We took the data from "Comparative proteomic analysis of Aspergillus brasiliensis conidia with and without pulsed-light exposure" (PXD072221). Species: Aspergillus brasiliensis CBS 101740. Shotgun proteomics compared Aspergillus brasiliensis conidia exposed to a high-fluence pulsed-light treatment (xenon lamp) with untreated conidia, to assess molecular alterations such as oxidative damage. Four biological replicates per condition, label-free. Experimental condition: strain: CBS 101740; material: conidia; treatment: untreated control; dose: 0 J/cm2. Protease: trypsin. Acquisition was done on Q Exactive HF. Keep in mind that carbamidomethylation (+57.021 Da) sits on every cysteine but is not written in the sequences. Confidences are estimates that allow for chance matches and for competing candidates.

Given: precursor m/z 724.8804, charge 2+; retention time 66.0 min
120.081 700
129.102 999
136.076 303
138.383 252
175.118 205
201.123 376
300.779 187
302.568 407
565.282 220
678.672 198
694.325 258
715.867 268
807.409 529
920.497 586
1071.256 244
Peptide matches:
1. EVDGKLLEGFWR (prob. 90%)
Modifications: none; Elemental formula: C67H101N17O19; Monoisotopic mass: 1447.7460 Da; Precursor mass error: +0.2 ppm; Share of listed intensity explained: 55%; Cleavages seen: 5 of 11; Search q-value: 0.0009; Organism: Aspergillus brasiliensis; Measured neutral mass: 1447.746 Da
Peak annotations: {"y1+ +R": 175.12, "y4+ +GFW": 565.28, "y5+ +E": 694.33, "y6+ +L": 807.41, "y7+ +L": 920.50, "a2+": 201.12, "parent-H2O++": 715.87, "F immonium": 120.08}